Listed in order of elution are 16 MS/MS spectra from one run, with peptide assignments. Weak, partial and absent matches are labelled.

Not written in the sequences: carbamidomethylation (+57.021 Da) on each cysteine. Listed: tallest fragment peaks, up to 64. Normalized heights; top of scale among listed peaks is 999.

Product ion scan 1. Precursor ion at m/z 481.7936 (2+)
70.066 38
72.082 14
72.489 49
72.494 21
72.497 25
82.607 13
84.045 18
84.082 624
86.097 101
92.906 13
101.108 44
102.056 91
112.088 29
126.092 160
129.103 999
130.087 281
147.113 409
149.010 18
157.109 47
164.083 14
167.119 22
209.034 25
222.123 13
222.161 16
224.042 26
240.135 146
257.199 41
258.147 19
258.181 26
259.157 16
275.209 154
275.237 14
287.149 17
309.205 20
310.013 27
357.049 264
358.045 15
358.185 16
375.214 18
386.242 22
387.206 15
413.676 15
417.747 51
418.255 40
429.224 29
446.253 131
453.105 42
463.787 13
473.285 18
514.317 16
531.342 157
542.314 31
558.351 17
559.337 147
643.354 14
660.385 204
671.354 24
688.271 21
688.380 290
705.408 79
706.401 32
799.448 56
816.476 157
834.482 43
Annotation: 129.103 y1-H2O+, 84.082 Imm-K-NH3, 147.113 y1+, 688.380 b6+, 130.087 y1-NH3+, 660.385 a6+, 531.342 a5+, 816.476 b7+, 275.209 y2+, 559.337 b5+, 446.253 b4+, 86.097 Imm-L/I, 102.056 Imm-E, 799.448 b7-NH3+, 101.108 Imm-K, 257.199 y2-H2O+, 418.255 a4+, 542.314 b5-NH3+, 112.088 Imm-R-NH3, 429.224 b4-NH3+, 258.181 y2-NH3+, 671.354 b6-NH3+, 386.242 y3-H2O+, 473.285 parent-NH3++, 84.045 Imm-E-H2O, 375.214 b3+, 287.149 b2-NH3+, 358.185 b3-NH3+
Candidate peptides:
1. RFAAIEKK, probability 90%
PTMs: none
Molecular formula: C44H75N13O11
Calculated mass: 961.5709 Da
Matched intensity: 75%

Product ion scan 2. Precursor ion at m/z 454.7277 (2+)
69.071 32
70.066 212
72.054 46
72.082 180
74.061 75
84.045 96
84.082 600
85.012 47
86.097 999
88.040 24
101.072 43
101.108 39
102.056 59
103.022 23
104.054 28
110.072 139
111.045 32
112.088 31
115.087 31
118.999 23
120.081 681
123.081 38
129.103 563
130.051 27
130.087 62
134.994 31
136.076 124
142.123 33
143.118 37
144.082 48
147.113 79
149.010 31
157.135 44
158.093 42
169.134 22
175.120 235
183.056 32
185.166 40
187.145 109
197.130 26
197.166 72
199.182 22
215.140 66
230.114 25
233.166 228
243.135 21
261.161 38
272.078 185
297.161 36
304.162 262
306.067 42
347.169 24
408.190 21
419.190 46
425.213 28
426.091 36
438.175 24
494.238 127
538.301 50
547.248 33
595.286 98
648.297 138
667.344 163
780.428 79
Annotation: 86.097 Imm-L/I, 120.081 Imm-F, 304.162 y2+, 175.120 y1+, 233.166 a2+, 648.297 y5+, 84.045 Imm-E-H2O, 74.061 Imm-T, 102.056 Imm-E, 419.190 y3+, 101.072 Imm-Q, 158.093 y1-NH3+, 261.161 b2+, 547.248 y4+, 112.088 Imm-R-NH3, 88.040 Imm-D
Candidate peptides:
1. FLTQDER, probability 80%
Further peaks fit a co-eluting peptide: KIEISYR, 2+, precursor 454.77. Ions: 425.213 y3+, 538.301 y4+, 667.344 y5+, 780.428 y6+

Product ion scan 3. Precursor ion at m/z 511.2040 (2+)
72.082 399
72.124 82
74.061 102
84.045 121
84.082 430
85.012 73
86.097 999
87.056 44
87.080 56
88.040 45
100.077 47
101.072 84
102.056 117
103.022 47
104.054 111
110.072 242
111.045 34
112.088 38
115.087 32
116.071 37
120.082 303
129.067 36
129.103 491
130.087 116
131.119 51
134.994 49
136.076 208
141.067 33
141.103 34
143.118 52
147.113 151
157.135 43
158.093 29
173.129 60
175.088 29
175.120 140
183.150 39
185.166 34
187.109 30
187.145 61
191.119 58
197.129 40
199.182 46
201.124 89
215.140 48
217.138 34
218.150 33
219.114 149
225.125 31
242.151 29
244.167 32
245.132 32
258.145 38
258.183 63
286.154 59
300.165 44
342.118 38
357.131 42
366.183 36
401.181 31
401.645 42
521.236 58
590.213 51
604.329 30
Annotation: none made
Candidate peptides: none found

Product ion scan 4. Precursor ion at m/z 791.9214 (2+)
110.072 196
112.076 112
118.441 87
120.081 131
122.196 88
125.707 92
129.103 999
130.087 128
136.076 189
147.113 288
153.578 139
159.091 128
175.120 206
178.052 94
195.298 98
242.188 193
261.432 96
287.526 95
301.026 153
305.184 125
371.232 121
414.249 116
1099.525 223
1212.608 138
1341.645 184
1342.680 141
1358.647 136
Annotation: none made
Candidate peptides: no reliable match

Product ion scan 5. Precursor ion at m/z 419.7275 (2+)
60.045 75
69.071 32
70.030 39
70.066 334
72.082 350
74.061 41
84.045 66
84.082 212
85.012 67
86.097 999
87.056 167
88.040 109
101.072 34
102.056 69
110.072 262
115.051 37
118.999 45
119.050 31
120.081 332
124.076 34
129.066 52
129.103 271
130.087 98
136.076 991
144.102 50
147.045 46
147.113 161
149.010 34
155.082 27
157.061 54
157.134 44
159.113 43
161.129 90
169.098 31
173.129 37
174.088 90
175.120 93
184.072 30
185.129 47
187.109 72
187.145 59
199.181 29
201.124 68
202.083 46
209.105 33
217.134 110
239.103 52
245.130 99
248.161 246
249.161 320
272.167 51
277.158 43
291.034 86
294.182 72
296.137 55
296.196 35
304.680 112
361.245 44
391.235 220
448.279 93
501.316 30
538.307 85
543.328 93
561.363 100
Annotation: 72.082 Imm-V, 70.066 Imm-P, 120.081 Imm-F, 129.103 y1-H2O+, 391.235 y3+, 84.082 Imm-K-NH3, 87.056 a1+, 147.113 y1+, 130.087 y1-NH3+, 174.088 a2+, 538.307 y4+, 60.045 Imm-S, 294.182 y2+, 202.083 b2+, 277.158 y2-NH3+, 184.072 b2-H2O+
Candidate peptides:
1. NSVFPFK, probability 90%
PTMs: none
Molecular formula: C41H59N9O10
Calculated mass: 837.4385 Da
Matched intensity: 33%
From protein: Similar to glutamate-1-semialdehyde 2,1-aminomutase (hemL, Q1PVV7)
Residues: 180-186
Protein's organism: Kuenenia stuttgartiensis

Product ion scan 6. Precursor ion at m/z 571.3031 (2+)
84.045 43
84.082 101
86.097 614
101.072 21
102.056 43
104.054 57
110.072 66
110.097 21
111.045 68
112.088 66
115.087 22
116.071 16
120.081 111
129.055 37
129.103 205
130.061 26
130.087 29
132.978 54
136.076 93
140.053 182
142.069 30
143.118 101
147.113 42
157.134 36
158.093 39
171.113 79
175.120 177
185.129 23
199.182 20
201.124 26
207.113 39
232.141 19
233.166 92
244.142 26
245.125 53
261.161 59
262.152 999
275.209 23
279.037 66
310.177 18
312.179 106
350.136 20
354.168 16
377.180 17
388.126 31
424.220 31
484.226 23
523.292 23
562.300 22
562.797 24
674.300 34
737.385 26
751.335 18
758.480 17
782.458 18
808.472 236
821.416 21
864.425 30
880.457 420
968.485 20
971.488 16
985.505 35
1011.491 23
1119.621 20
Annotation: 129.103 y1-H2O+, 120.081 Imm-F, 143.118 a2+, 84.082 Imm-K-NH3, 136.076 Imm-Y, 171.113 b2+, 147.113 y1+, 424.220 y3+, 130.087 y1-NH3+, 737.385 y6+, 562.797 parent-H2O++ isotope, 523.292 y4+, 562.300 parent-H2O++, 310.177 y2+, 971.488 y8+
Candidate peptides:
1. VASFDVVNYK, probability 85%
PTMs: none
Molecular formula: C53H80N12O16
Calculated mass: 1140.5815 Da
Matched intensity: 18%
From protein: Similarity to N-acetyl neuramic acid synthetase NeuB (neuB, Q1PVV9)
Residues: 115-124
Protein's organism: Kuenenia stuttgartiensis

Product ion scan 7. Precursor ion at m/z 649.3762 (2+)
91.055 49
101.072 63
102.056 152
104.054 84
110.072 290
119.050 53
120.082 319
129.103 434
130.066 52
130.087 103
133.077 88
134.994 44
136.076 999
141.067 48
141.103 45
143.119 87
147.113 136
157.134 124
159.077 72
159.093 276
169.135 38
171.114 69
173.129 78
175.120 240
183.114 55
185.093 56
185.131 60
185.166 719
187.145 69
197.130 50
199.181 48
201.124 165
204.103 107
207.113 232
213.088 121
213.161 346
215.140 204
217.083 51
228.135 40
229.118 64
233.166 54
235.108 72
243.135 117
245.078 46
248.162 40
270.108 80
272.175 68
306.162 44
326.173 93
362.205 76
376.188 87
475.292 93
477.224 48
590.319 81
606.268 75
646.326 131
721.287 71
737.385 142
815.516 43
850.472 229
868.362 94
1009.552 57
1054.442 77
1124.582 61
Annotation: none made
Candidate peptides: no peptide assigned

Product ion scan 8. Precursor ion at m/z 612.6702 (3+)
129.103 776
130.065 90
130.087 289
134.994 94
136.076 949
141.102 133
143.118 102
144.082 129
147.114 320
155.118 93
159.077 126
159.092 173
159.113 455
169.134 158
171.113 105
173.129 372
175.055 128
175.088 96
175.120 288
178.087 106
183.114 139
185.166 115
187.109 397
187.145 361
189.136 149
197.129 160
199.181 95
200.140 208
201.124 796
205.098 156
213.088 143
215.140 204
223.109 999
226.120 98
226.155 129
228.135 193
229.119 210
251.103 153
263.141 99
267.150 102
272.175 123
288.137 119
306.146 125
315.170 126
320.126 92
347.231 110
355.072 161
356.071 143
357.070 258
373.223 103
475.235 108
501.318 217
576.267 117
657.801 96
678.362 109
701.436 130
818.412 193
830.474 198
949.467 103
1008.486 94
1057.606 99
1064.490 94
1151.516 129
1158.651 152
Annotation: 223.109 a2+, 136.076 Imm-Y, 129.103 y1-H2O+, 147.114 y1+, 130.087 y1-NH3+, 501.318 y4+, 830.474 y7+, 251.103 b2+, 1158.651 y10+, 701.436 y6+, 315.170 internal SIN, 1057.606 y9+, 320.126 b3-H2O+
Candidate peptides:
1. SYSINLTNIESLPTRK, probability 90%
PTMs: none
Molecular formula: C80H134N22O27
Calculated mass: 1834.9789 Da
Matched intensity: 34%
From protein: Bifunctional chorismate mutase/prephenate dehydratase (pheA, Q1Q4R8)
Residues: 300-315
Protein's organism: Kuenenia stuttgartiensis

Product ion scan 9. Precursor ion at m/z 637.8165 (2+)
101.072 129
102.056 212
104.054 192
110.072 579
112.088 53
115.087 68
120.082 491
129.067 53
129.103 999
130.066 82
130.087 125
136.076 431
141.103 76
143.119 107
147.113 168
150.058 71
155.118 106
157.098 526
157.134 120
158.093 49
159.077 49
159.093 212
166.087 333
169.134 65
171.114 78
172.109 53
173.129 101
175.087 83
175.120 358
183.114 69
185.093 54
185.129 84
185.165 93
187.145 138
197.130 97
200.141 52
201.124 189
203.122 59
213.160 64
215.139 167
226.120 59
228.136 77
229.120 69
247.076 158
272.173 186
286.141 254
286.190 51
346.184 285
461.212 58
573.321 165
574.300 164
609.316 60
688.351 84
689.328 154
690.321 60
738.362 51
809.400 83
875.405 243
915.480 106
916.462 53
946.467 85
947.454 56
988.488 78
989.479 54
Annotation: 129.103 a2+, 157.098 b2+, 175.120 y1+, 346.184 y3+, 286.141 b3+, 875.405 y7+, 159.093 Imm-W, 102.056 Imm-E, 574.300 y5+, 689.328 y6+, 988.488 y8+, 461.212 y4+, 112.088 Imm-R-NH3, 158.093 y1-NH3+
Candidate peptides:
1. GVEIWDLDGNR at M+1, probability 90%
PTMs: none
Molecular formula: C55H84N16O19
Calculated mass: 1272.6099 Da
Matched intensity: 37%

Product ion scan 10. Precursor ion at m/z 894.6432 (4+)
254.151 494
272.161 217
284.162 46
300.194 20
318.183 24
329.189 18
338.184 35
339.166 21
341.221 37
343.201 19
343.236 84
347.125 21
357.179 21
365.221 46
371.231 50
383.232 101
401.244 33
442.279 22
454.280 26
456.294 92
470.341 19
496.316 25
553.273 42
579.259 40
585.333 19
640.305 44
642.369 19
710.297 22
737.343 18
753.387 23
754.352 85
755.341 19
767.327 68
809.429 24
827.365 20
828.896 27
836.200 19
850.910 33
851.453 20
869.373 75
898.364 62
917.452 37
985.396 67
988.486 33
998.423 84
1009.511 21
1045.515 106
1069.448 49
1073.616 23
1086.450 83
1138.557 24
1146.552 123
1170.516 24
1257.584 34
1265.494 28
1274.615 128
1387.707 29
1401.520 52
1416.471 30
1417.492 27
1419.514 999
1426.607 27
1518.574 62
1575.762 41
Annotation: none made
Candidate peptides: unassigned

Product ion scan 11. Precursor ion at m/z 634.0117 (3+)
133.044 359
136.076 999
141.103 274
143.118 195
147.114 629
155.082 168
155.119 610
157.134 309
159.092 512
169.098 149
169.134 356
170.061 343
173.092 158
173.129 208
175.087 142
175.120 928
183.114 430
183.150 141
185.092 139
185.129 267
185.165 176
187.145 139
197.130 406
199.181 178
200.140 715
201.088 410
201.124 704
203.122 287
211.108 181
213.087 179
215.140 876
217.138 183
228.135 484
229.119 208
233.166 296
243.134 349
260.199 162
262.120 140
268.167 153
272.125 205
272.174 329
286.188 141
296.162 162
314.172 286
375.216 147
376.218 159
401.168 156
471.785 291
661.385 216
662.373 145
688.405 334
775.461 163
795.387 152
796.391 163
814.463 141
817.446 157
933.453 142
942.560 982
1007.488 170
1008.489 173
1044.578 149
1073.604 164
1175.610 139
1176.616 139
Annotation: 942.560 y8+, 215.140 a2+, 200.140 y3-NH3++, 147.114 y1+, 243.134 b2+, 471.785 y8++, 314.172 b3+, 661.385 y5+, 272.125 internal AEA, 1073.604 y9+, 296.162 b3-H2O+, 401.168 internal AEAE, 286.188 y2-NH3+
Candidate peptides:
1. EIALAEAEMPALMNLRK, probability 75%

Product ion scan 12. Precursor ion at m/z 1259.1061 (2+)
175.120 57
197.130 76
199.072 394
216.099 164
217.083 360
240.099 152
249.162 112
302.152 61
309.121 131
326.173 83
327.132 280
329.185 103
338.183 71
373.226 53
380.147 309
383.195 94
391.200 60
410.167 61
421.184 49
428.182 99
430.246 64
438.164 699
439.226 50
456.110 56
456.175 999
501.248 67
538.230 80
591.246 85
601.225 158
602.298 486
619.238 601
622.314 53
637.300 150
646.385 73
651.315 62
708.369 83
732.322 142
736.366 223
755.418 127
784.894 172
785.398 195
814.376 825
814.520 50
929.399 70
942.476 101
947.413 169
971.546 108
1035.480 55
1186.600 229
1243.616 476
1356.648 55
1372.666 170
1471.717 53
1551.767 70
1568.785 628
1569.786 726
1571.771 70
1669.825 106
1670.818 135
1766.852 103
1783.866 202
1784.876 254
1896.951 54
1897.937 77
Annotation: none made
Candidate peptides: no reliable match

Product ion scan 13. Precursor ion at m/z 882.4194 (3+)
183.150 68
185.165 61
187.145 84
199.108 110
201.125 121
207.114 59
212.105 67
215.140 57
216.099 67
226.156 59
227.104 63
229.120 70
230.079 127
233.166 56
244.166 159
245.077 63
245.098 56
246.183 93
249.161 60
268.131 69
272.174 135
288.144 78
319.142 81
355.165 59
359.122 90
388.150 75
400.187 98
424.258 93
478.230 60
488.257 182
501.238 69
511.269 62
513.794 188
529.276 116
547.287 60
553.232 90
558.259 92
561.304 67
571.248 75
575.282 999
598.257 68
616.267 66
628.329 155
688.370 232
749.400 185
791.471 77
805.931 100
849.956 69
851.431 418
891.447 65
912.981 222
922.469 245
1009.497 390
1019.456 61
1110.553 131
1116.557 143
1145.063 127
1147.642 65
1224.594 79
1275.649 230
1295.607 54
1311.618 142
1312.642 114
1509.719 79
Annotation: none made
Candidate peptides: not identified

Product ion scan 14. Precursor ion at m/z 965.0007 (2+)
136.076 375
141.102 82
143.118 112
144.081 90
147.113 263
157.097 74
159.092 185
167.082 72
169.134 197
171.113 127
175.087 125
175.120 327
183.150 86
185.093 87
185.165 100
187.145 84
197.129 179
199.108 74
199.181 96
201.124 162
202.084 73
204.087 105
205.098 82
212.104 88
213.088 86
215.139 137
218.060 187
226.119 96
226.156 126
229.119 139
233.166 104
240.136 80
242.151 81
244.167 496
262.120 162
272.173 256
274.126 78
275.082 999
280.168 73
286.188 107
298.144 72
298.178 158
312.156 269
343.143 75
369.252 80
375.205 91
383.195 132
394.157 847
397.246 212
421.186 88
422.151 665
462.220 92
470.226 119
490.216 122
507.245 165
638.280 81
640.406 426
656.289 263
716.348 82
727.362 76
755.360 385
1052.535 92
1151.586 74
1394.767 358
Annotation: 275.082 b3+, 394.157 a4+, 422.151 b4+, 244.167 y2+, 640.406 y6+, 1394.767 y14+, 312.156 internal PVD, 147.113 y1+, 397.246 internal VPSL, 218.060 b2+, 262.120 internal GGF, 298.178 internal PSL, 383.195 internal PVDA, 226.156 y2-H2O+, 470.226 internal PVDAS, 375.205 internal GGFI, 280.168 internal PSL-H2O
Candidate peptides:
1. CGGFIPVDASGEVPSLVPK, probability 85%
PTMs: only the fixed ones
Molecular formula: C86H137N21O27S
Calculated mass: 1927.9713 Da
Matched intensity: 49%
From protein: RidA family protein (KsCSTR_11150, Q1PYJ8)
Residues: 72-90
Protein's organism: Kuenenia stuttgartiensis

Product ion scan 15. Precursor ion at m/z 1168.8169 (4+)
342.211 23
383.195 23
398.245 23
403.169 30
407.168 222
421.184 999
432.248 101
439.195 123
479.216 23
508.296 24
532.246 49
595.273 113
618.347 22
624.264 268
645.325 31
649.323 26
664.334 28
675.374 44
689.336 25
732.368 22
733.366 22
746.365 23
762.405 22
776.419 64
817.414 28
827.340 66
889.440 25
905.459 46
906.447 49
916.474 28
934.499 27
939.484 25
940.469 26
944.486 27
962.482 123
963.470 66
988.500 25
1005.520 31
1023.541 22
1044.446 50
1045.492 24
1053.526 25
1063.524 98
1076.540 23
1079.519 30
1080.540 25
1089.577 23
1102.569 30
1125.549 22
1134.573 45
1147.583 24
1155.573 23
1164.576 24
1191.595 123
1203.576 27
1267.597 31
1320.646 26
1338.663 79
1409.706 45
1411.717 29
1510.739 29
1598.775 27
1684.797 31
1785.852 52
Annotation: none made
Candidate peptides: no peptide assigned

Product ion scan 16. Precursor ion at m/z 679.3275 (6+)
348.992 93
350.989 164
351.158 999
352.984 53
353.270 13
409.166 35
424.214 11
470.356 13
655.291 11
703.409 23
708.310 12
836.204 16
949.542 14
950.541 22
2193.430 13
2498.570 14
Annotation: none made
Candidate peptides: none found

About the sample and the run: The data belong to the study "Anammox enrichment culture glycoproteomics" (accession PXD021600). Species listed for the study: Candidatus Kuenenia stuttgartensis and Candidatus Brocadia sapporoensis. Conditions of this sample: material: enrichment culture biomass. Digested with trypsin. Acquisition: HCD on Q Exactive.